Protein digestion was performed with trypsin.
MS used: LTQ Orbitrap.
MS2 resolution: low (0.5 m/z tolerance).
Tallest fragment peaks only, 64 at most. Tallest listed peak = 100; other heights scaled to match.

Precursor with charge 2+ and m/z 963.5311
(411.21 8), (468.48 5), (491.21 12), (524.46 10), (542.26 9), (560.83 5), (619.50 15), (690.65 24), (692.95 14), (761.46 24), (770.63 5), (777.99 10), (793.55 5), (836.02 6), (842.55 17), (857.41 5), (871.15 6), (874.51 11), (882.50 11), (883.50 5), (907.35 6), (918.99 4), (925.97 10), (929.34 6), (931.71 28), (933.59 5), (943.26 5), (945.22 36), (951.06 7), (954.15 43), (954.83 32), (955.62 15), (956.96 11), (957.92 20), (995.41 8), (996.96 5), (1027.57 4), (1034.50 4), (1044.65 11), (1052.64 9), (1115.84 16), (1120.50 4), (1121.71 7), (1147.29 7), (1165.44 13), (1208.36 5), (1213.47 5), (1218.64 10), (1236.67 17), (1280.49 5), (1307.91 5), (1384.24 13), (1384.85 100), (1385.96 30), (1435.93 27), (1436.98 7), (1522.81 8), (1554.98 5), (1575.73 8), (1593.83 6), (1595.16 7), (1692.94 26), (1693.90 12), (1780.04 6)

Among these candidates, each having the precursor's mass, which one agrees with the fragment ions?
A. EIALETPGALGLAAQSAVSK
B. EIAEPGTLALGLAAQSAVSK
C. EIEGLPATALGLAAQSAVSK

Answer: C
The b and y ion matches total 20 for A, 20 for B and 25 for C.

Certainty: secure, 99%
Fragment ions:
  411.21 b4-H2O
  491.21 y5
  524.46 b5-H2O
  542.26 b5
  619.50 y6
  690.65 y7
  692.95 y15++
  761.46 y8
  777.99 y17++
  793.55 b8-H2O
  842.55 y18++
  857.41 y9-NH3
  874.51 y9
  882.50 b9
  883.50 b9 iso1
  931.71 y10
  954.15 parent-H2O++
  995.41 b10
  1027.57 y11-NH3
  1034.50 b11-H2O
  1044.65 y11
  1052.64 b11
  1115.84 y12
  1165.44 b12
  1218.64 b13-H2O
  1236.67 b13
  1307.91 b14
  1384.85 y15
  1385.96 y15 iso1
  1435.93 b15
  1436.98 b15 iso1
  1522.81 b16
  1554.98 y17
  1575.73 b17-H2O
  1593.83 b17
  1692.94 b18
  1693.90 b18 iso1